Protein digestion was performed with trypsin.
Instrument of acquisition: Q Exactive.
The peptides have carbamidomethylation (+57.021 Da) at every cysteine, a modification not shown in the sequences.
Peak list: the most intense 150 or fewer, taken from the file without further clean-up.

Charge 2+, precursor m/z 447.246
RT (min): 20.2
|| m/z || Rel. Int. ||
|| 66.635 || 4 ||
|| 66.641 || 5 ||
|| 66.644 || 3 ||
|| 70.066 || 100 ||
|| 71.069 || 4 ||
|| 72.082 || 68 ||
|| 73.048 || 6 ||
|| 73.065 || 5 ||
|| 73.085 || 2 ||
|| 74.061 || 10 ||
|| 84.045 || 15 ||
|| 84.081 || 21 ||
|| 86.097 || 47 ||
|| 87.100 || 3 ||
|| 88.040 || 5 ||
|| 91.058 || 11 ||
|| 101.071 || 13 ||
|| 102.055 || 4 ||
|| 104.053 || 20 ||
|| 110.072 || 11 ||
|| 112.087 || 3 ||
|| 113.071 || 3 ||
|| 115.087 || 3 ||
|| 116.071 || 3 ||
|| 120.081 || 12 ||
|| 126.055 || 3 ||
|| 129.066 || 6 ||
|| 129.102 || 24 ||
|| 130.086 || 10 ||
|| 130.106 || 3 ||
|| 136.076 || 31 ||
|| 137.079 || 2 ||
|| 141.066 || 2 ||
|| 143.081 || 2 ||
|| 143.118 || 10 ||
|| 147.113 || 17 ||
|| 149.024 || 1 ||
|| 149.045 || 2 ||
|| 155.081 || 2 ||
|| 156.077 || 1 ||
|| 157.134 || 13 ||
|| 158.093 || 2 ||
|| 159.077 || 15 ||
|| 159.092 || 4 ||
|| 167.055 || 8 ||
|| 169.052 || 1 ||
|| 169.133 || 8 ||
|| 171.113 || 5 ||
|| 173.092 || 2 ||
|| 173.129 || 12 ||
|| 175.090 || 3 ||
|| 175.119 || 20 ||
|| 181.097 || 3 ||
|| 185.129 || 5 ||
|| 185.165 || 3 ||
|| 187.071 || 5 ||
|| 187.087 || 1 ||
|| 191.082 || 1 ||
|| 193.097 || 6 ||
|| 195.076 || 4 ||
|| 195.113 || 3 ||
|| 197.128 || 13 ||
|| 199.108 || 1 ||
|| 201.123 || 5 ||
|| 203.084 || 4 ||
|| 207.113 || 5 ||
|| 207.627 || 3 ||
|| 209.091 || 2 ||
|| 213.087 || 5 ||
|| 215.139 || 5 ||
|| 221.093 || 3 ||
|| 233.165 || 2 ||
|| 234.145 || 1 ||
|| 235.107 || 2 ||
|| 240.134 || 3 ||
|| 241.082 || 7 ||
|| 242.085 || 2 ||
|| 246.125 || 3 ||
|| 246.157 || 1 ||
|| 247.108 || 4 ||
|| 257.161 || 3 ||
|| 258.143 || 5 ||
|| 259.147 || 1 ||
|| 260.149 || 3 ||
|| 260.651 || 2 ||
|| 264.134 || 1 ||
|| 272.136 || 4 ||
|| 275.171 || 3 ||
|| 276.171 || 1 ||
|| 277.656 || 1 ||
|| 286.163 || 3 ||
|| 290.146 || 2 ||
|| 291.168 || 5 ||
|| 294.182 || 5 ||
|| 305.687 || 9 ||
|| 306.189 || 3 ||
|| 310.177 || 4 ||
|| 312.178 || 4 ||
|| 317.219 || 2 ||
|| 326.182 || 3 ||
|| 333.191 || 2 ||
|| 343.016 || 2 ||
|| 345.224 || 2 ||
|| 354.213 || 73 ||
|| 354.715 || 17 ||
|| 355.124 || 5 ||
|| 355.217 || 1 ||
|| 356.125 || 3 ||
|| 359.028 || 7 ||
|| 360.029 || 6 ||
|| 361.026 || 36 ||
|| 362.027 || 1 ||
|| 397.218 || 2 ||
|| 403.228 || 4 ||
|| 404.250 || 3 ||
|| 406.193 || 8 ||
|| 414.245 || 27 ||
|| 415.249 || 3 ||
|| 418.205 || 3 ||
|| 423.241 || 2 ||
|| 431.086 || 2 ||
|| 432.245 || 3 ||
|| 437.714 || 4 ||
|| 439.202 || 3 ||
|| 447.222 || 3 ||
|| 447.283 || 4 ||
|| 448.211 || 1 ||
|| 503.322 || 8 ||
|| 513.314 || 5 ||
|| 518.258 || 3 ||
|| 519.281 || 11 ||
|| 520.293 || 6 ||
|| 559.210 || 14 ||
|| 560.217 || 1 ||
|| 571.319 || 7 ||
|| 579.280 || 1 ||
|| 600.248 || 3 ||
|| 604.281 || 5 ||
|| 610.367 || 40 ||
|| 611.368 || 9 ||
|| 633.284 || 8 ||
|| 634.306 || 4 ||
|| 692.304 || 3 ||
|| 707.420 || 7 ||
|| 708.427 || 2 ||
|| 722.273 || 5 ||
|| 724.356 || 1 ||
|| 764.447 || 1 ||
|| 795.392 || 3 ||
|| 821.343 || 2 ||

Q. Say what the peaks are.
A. 70.066 immonium P | 71.069 immonium P+i | 72.082 immonium V | 73.085 immonium V+i | 88.040 a1 | 112.087 immonium R-NH3 | 158.093 y1-NH3 | 159.077 a2 | 175.119 y1 | 187.071 b2 | 207.627 y4^2 | 240.134 internal PAA | 246.157 y2 | 257.161 y5^2 | 294.182 internal PPV | 305.687 y6^2 | 306.189 y6^2+i | 354.213 y7^2 | 354.715 y7^2+i | 355.217 y7^2+2i | 397.218 y4-NH3 | 414.245 y4 | 415.249 y4+i | 513.314 y5 | 610.367 y6 | 611.368 y6+i | 707.420 y7 | 708.427 y7+i

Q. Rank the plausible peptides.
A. DAPPVPAAR, probability 99%

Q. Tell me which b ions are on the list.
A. b2.

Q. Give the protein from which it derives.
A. Transcription termination factor Rho (rho, Q1D9H4), residues 62 to 70.

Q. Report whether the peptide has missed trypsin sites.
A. No.

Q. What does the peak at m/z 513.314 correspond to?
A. m/z 513.314: y5, the last 5 residues (VPAAR), charge 1+.